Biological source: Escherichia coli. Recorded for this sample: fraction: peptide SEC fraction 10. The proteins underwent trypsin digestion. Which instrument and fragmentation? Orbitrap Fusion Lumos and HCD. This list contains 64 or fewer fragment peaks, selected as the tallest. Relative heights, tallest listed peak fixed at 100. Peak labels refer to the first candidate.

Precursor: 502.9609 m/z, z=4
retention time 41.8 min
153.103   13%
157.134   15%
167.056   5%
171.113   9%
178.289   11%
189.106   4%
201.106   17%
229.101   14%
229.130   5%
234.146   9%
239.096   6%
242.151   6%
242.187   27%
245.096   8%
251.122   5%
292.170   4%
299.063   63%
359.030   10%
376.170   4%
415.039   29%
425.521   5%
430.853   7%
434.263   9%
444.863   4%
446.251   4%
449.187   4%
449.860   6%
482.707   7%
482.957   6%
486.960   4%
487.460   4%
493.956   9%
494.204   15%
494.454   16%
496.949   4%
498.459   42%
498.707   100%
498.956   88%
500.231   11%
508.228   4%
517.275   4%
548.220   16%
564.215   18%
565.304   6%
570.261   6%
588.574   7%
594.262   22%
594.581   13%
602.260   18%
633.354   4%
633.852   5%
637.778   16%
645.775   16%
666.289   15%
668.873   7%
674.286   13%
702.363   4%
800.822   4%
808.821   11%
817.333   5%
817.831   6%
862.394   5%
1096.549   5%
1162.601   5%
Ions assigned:
* 498.707 = p-NH3(4+)
* 498.956 = p-NH3(4+)+i
* 498.459 = p-H2O(4+)
* 602.260 = y10(2+)
* 201.106 = a2
* 548.220 = b5
* 645.775 = y11(2+)
* 229.101 = b2
* 674.286 = y12(2+)
* 500.231 = y8(2+)
* 808.821 = y15-NH3(2+)
* 434.263 = y4
* 234.146 = y2
* 430.853 = y11(3+)
* 817.831 = y15(2+)+i
* 449.860 = y12(3+)
* 570.261 = y10-CH4SO(2+)
* 565.304 = y5
* 817.333 = y15(2+)
* 862.394 = y7
* 376.170 = b3
* 486.960 = p-CH4SO(4+)
* 702.363 = y6
Best candidate: PMFGDNGSGM[+15.9949]HC[+57.0215]HMSLSK, good
Modified residues: oxidation on M10 and carbamidomethylation on C12 | Theoretical neutral mass: 2007.8060 Da | Bonds covered: 12 of 17 | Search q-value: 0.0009 | From protein: Glutamine synthetase (glnA, P0A9C7) | Species: Escherichia coli | Precursor neutral mass: 2007.814 Da | Stretches of unproven order: P1-M2, G4-D5, G9-M10, S15-L16, S17-K18